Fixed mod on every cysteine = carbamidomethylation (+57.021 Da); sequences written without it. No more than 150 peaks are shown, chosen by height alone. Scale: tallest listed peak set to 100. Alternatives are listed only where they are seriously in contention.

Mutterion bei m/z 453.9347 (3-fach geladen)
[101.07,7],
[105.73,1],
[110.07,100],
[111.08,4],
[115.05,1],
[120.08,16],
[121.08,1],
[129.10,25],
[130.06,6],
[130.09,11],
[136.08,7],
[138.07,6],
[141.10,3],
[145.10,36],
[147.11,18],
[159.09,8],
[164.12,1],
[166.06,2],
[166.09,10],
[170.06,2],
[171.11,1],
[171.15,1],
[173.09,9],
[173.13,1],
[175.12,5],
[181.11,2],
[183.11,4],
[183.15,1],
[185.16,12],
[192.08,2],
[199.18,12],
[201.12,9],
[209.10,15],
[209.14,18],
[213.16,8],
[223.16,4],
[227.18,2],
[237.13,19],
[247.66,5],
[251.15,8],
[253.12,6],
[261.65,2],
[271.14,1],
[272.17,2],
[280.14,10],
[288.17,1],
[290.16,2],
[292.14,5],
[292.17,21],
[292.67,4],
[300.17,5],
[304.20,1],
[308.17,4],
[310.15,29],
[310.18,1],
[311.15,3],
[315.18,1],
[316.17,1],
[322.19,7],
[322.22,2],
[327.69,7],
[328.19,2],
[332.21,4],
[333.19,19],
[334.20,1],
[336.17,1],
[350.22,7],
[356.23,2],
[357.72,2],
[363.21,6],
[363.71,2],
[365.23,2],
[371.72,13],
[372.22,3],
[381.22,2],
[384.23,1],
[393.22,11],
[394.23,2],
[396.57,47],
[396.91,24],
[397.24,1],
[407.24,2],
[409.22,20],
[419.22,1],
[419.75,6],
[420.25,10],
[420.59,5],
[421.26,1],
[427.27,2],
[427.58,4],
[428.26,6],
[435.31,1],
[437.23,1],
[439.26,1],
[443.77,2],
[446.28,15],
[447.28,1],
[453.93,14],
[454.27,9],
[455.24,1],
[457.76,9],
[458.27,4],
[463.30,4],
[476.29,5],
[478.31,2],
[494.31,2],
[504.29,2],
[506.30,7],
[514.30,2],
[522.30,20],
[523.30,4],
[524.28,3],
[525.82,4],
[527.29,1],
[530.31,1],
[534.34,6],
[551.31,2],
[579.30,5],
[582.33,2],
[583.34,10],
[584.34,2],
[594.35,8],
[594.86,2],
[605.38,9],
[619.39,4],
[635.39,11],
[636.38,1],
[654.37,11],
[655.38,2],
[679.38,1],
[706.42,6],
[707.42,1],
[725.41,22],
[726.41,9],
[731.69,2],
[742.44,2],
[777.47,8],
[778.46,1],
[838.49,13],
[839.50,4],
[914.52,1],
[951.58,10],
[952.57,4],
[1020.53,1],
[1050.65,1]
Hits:
- TAHVLIAAHLWK (0.99)
Mods: none; Chemical formula: C65H102N18O14; Error: -0.0 ppm; Intensity explained: 79%; Cleavages seen: 11 of 11; Stretches of unproven order: none
Peak assignments: 147.11 -> y1, 333.19 -> y2, 446.28 -> y3, 583.34 -> y4, 292.17 -> y4++, 654.37 -> y5, 327.69 -> y5++, 725.41 -> y6, 363.21 -> y6++, 838.49 -> y7, 419.75 -> y7++, 951.58 -> y8, 476.29 -> y8++, 1050.65 -> y9, 525.82 -> y9++, 594.35 -> y10++, 396.57 -> y10+++, 420.25 -> y11+++, 173.09 -> b2, 310.15 -> b3, 409.22 -> b4, 522.30 -> b5, 261.65 -> b5++, 635.39 -> b6, 706.42 -> b7, 777.47 -> b8, 914.52 -> b9, 457.76 -> b9++, 514.30 -> b10++, 129.10 -> y1-H2O, 130.09 -> y1-NH3, 315.18 -> y2-H2O, 316.17 -> y2-NH3, 428.26 -> y3-H2O, 292.14 -> b3-H2O, 504.29 -> b5-H2O, 145.10 -> a2, 381.22 -> a4, 494.31 -> a5, 453.93 -> precursor+++, 181.11 -> internal AH-CO, 185.16 -> internal VL-CO, 199.18 -> internal LI-CO, 209.10 -> internal AH, 209.14 -> internal HV-CO, 213.16 -> internal VL, 223.16 -> internal HL-CO, 227.18 -> internal LI, 237.13 -> internal HV, 251.15 -> internal HL, 272.17 -> internal LW-CO, 280.14 -> internal AAH, 300.17 -> internal LW, 308.17 -> internal AHV, 322.19 -> internal AHL, 350.22 -> internal HVL, 393.22 -> internal IAAH, 421.26 -> internal AHVL, 437.23 -> internal HLW, 463.30 -> internal HVLI, 110.07 -> immonium H, 159.09 -> immonium W, 111.08 -> immonium H isotope, 292.67 -> y4++ isotope, 311.15 -> b3 isotope, 328.19 -> y5++ isotope, 334.20 -> y2 isotope, 363.71 -> y6++ isotope, 394.23 -> internal IAAH isotope, 396.91 -> y10+++ isotope, 397.24 -> y10+++ 2nd isotope, 420.59 -> y11+++ isotope, 447.28 -> y3 isotope, 454.27 -> precursor+++ isotope, 523.30 -> b5 isotope, 584.34 -> y4 isotope, 594.86 -> y10++ isotope, 655.38 -> y5 isotope, 726.41 -> y6 isotope, 839.50 -> y7 isotope

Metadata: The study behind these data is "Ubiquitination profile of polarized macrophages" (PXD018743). The sample was taken from Mus musculus. The sample: material: macrophages; treatment: lipopolysaccharide; extract: K-ε-GG ubiquitin remnant peptide enrichment. The protease here was trypsin. How were the spectra acquired? On Q Exactive, using HCD.